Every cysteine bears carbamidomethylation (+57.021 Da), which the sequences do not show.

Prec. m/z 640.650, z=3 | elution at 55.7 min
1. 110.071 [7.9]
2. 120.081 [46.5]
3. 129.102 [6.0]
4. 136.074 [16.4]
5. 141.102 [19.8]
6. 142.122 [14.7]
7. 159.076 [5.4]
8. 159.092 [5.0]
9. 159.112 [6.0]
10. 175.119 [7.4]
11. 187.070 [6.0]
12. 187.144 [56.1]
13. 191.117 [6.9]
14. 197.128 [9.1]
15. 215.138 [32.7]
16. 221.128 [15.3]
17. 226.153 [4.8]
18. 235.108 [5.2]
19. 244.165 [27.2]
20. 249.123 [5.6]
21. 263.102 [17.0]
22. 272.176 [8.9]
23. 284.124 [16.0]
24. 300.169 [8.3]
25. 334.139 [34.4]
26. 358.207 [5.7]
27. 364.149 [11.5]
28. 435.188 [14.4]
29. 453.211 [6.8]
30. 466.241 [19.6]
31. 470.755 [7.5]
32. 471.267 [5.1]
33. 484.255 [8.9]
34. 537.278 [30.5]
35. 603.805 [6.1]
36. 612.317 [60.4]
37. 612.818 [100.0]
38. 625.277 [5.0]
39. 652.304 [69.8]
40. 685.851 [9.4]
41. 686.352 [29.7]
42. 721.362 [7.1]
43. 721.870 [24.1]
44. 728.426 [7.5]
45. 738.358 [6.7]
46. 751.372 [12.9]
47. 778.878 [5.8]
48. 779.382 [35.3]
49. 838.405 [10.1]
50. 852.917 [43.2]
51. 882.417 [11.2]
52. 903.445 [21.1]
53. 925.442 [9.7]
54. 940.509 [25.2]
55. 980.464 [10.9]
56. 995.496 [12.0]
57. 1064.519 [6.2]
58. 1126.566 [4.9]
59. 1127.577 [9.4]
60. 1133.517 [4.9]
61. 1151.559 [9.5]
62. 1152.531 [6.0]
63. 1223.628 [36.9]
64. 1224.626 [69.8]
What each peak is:
| m/z | ion |
|---|---|
| 175.12 | y_1 +R |
| 466.24 | y_4 +GAY |
| 537.28 | y_5 +A |
| 652.30 | y_6 +D |
| 751.37 | y_7 +V |
| 838.41 | y_8 +S |
| 925.44 | y_9 +S |
| 187.07 | b_2 +AD |
| 625.28 | b_6 |
| 738.36 | b_7 +I |
| 882.42 | b_9 +SG |
| 995.50 | b_10 +L |
| 1064.52 | b_11-H2O |
| 1151.56 | b_12-H2O |
| 159.08 | a_2 |
| 110.07 | H immonium |
| 136.07 | Y immonium |
What it could be:
  ADGMLHISGLSSVDAGAYR (prob. 0.99)
Modified residues: none | Formula: C81H130N24O28S | Bonds covered: 11 of 18 | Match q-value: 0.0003 | From protein: Matrix-remodeling-associated protein 5 (MXRA5, Q9NR99) | Residues: 2597-2615 | Neutral mass: 1918.928 Da | Residues the ladder does not order: A1-D2, G3-H6, S8-G9, G16-Y18
Further peaks fit a co-eluting peptide: ITFDAFPGEPDKELNPK, 3+, precursor 639.99. Ions: b_2 215.14, y_2 244.17, y_3 358.21, y_6 728.43, y_8 940.51, y_10 1126.57, y_11 1223.63

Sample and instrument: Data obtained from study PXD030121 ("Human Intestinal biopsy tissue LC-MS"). The sample was taken from Homo sapiens. Sample details: material: colon biopsy tissue; clinical group: severe ulcerative colitis; treatment: none (no infliximab history). The peptides result from digestion with trypsin. Data were collected with HCD fragmentation on Orbitrap Exploris 480.